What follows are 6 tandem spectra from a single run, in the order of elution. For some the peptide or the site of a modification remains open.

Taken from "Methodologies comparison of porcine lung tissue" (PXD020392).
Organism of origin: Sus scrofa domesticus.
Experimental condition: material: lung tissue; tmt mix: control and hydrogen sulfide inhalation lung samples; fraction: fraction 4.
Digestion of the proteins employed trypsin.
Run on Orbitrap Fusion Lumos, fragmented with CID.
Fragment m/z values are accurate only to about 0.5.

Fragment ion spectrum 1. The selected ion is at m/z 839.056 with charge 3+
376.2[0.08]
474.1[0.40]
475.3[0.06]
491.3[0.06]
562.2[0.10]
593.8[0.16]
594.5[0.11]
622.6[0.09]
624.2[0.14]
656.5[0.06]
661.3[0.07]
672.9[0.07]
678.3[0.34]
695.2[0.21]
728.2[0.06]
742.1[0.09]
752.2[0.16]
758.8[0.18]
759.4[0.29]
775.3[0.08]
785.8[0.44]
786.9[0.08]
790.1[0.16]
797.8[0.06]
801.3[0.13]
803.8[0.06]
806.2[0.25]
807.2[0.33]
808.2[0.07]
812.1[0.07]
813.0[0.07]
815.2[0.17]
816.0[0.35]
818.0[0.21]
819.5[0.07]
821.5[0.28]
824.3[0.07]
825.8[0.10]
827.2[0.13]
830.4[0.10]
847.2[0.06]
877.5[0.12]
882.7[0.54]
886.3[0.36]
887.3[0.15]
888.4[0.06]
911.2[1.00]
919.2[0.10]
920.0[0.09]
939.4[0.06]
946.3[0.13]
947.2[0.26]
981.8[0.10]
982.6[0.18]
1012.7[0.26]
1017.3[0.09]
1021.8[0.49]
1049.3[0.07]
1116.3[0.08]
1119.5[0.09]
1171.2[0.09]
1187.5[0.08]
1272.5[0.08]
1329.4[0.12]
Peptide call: [+229.1629]-GSP[+15.9949]GPSGTP[+15.9949]GDTGPP[+15.9949]GLQGM[+15.9949]P[+15.9949]GER
Est. probability: 30%
Next best: none
Matched peaks:
- 474.1: y4
- 475.3: y4 isotope
- 593.8: y11 2+
- 622.6: y12 2+
- 661.3: y6-NH3
- 672.9: y13 2+
- 678.3: y6
- 728.2: b6
- 758.8: y15 2+
- 806.2: y7
- 815.2: y16 2+
- 886.3: b8
- 887.3: b8 isotope
- 919.2: y8 or b18 2+
- 1012.7: b20-H2O 2+
- 1021.8: b20 2+
- 1171.2: b23 2+ or b11
- 1272.5: b12
- 1329.4: b13

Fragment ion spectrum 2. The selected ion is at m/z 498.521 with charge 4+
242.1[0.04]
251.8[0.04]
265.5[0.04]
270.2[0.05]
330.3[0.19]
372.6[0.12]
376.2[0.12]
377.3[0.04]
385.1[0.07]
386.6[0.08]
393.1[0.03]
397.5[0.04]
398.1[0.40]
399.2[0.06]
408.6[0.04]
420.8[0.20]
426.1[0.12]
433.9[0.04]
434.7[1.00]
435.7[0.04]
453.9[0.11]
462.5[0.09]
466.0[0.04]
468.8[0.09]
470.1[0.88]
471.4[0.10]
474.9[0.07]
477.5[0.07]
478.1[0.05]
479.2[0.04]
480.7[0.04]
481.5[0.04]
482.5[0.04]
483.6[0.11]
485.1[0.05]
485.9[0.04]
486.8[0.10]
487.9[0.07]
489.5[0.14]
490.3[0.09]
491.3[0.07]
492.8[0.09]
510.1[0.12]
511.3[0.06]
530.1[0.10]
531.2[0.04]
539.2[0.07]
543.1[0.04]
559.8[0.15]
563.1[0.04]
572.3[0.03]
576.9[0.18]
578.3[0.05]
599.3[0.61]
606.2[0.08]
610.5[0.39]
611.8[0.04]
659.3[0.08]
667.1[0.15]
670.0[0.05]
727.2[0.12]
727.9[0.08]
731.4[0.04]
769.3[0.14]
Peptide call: [+229.1629]-YHEISIIYHN[+0.9840]DK[+229.1629]
Est. probability: 98%
Next best: none
Modifications: a TMT 6/10/11-plex tag on the N-terminus, deamidation on N10 and a TMT 6/10/11-plex tag on K12 | Bond coverage: 8 of 11
Matched peaks:
- 330.3: b3 2+
- 376.2: y1
- 377.3: y1 isotope
- 393.1: b1
- 453.9: y5 2+
- 486.8: b6 2+
- 510.1: y6 2+
- 606.2: y3
- 610.5: y8 2+
- 659.3: b3
- 667.1: y9 2+
- 731.4: y10 2+

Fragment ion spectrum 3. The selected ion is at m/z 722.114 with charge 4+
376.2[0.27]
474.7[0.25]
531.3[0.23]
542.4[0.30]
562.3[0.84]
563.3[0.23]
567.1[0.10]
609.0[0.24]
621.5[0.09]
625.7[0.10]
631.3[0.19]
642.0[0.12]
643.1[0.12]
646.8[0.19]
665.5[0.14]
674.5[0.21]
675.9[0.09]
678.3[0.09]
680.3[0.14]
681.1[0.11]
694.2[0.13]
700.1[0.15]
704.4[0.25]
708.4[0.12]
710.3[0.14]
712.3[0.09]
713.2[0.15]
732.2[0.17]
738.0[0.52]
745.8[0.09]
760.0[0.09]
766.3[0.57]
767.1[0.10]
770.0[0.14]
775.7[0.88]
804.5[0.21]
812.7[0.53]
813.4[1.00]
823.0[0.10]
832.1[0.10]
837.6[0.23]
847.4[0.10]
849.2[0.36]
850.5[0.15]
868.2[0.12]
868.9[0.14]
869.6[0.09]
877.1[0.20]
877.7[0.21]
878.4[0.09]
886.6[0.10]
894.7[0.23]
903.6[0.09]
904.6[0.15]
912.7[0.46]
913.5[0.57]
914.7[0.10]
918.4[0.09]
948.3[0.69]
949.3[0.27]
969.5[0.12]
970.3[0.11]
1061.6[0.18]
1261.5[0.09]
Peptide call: [+229.1629]-IDFEDVIAEPEGTHSFDGIWK[+229.1629], carrying a sodium ion in place of a proton (+21.982 Da) at an undetermined site
Est. probability: 90%
Next best: none
Matched peaks:
- 376.2: y1
- 542.4: y12 3+
- 562.3: y2
- 563.3: y2 isotope
- 646.8: y15 3+
- 700.1: y10 2+
- 732.2: y4
- 812.7: y12 2+
- 849.2: b5
- 877.7: y13 2+
- 912.7: y14 2+
- 948.3: b6
- 949.3: b6 isotope
- 969.5: y15 2+
- 1061.6: b7
- 1261.5: b9

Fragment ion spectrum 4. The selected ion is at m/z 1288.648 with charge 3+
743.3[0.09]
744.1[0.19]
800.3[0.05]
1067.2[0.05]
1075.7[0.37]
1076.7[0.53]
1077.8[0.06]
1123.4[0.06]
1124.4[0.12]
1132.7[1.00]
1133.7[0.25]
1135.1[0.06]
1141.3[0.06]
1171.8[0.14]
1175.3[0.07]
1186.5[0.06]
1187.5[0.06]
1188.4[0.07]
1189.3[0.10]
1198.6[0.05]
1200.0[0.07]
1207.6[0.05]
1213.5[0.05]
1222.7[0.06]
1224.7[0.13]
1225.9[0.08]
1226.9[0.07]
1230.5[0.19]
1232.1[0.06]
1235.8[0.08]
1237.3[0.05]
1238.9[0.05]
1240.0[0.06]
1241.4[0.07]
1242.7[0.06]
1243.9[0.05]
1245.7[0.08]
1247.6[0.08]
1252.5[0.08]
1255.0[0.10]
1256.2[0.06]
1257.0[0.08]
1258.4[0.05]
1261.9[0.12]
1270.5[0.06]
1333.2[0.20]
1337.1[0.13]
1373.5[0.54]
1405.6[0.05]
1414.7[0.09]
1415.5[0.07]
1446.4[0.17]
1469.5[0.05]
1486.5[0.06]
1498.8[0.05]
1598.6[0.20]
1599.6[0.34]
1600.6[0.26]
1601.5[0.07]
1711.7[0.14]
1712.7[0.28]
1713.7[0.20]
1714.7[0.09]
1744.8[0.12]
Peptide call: [+229.1629]-AGTQELDDQVQAILPDEQVLSEEEIDEN[+0.9840]FK[+229.1629] selected as M+2
Est. probability: 30%
Next best: [+229.1629]-AGTQELDDQVQAILPDEQVLSEEEIDENFK[+229.1629] selected as M+3 10%; [+229.1629]-AGTQELDDQVQAILPDEQ[+0.9840]VLSEEEIDENFK[+229.1629] selected as M+2 10%
Either deamidation, or the instrument picked a heavier isotope.
Matched peaks (best match):
- 743.3: b12 2+
- 1075.7: y16 2+
- 1124.4: y7
- 1132.7: y17 2+
- 1189.3: y18 2+
- 1224.7: y19 2+
- 1414.7: b11
- 1415.5: b11 isotope
- 1469.5: y10
- 1598.6: b13
- 1711.7: b14

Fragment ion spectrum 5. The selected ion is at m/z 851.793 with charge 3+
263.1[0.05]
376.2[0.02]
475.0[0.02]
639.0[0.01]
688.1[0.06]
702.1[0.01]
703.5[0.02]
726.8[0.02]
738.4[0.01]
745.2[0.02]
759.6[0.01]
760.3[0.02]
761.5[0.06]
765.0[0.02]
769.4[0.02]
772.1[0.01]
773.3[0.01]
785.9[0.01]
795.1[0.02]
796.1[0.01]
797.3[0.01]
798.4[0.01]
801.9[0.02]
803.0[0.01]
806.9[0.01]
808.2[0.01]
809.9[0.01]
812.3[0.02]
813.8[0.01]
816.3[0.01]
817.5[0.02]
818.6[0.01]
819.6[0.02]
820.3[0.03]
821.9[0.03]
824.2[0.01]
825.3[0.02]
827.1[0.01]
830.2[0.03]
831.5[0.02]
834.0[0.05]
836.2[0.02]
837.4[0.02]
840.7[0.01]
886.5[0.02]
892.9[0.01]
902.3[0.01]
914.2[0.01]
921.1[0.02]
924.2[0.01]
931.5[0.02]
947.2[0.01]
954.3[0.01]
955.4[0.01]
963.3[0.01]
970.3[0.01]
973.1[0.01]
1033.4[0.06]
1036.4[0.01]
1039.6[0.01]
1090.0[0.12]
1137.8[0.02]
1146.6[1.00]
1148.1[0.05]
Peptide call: [+229.1629]-HLEEPLSLQELDTSSGVLLPF
Est. probability: 99%
Next best: none
Modifications: a TMT 6/10/11-plex tag on the N-terminus | Bond coverage: 5 of 20
Matched peaks:
- 263.1: y2
- 376.2: y3
- 703.5: b10 2+
- 819.6: y8
- 1033.4: b17 2+
- 1090.0: b18 2+
- 1146.6: b19 2+

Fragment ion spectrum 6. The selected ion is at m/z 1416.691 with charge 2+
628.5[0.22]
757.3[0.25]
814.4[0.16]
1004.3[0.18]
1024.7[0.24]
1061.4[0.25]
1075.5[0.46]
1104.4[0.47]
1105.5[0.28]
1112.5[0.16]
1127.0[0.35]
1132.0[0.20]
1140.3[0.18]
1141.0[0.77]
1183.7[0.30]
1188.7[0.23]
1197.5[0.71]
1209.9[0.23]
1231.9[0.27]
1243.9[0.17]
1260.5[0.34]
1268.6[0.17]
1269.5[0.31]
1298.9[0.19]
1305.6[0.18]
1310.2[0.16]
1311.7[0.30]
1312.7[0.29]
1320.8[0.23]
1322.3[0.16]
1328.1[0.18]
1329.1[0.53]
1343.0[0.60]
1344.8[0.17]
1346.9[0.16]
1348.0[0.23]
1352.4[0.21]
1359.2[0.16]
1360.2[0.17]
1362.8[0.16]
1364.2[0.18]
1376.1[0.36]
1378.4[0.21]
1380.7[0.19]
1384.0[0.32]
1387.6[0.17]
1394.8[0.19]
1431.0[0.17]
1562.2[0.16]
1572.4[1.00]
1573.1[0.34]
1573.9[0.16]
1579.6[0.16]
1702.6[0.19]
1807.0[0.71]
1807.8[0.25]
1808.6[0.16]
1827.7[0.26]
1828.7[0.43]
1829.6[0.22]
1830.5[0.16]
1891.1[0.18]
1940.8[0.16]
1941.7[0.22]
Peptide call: [+229.1629]-GVEIEGPLSAETNWDIAHMISGFE selected as M+1
Est. probability: 90%
Next best: [+229.1629]-GVEIEGPLSAETN[+0.9840]WDIAHMISGFE 5%
Either deamidation, or the instrument picked a heavier isotope.
Modifications: a TMT 6/10/11-plex tag on the N-terminus | Bond coverage: 10 of 23
Matched peaks (best match):
- 628.5: b4
- 757.3: b5
- 814.4: b6
- 1004.3: y9
- 1024.7: b8
- 1269.5: b22 2+
- 1305.6: y11
- 1311.7: b11
- 1312.7: b11 isotope
- 1343.0: b23 2+
- 1394.8: b12-H2O
- 1702.6: y15-H2O
- 1827.7: b15
- 1940.8: b16
- 1941.7: b16 isotope